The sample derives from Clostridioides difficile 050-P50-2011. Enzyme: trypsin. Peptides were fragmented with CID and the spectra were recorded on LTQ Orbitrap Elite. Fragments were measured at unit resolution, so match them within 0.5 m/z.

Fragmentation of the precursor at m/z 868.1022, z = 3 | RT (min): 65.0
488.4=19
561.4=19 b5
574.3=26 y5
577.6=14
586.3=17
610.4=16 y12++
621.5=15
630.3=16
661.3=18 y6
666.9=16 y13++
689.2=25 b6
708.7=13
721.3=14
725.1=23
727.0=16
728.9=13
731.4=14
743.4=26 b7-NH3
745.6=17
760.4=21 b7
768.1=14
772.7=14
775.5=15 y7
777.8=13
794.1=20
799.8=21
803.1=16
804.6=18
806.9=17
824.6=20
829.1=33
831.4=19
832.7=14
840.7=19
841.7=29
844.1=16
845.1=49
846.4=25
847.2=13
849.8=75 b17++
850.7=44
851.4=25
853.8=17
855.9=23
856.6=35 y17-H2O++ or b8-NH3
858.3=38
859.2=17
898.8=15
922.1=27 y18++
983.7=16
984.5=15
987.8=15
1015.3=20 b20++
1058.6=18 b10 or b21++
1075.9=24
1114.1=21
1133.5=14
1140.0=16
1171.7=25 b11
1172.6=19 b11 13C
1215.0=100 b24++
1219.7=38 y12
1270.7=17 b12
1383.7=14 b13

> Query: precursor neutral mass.
Mass (neutral) 2601.285 Da, computed as (m/z − 1.00728) × 3.

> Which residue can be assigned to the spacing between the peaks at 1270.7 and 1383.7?
That is a gap of 113.0, so it matches leucine or isoleucine (L/I) (residue mass 113.1).

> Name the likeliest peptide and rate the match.
LDM(+15.99)NAQAIGQLVISGGNENSSQALR
Certainty: 99%

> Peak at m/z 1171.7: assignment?
The peak at m/z 1171.7 comes from b11, that is, the first 11 residues (LDMNAQAIGQL), charge 1+.